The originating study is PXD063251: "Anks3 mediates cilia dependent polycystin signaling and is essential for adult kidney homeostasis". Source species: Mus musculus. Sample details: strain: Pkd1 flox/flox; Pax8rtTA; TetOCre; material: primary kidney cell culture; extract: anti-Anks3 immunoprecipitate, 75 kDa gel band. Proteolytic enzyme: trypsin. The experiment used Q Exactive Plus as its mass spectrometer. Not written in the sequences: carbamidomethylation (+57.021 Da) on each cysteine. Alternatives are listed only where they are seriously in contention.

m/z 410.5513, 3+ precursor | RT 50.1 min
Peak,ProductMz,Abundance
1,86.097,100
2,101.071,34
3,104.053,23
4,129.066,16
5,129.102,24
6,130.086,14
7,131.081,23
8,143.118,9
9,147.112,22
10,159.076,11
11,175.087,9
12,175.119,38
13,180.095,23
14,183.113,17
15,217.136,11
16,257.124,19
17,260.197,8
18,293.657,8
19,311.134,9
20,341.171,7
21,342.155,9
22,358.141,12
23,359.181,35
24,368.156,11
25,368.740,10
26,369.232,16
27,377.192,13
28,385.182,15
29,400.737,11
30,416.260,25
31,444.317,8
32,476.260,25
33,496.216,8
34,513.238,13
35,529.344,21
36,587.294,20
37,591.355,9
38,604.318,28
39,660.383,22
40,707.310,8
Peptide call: AGQQAGLQVW[Oxidation]R, 90%
PTMs: oxidation on W10; Bond coverage: 8 of 10; Source protein: Scinderin (Scin, Q60604); Protein positions: 13-23; Organism: Mus musculus; Observed mass: 1228.632 Da
Labelled peaks:
Imm-L/I: 86.097
a2: 101.071
b2: 129.066
y1: 175.119
b3: 257.124
y2-18: 359.181
b4-17: 368.156
y2: 377.192
b4: 385.182
y3: 476.260
b6-17: 496.216
b6: 513.238
y4-17: 587.294
y4: 604.318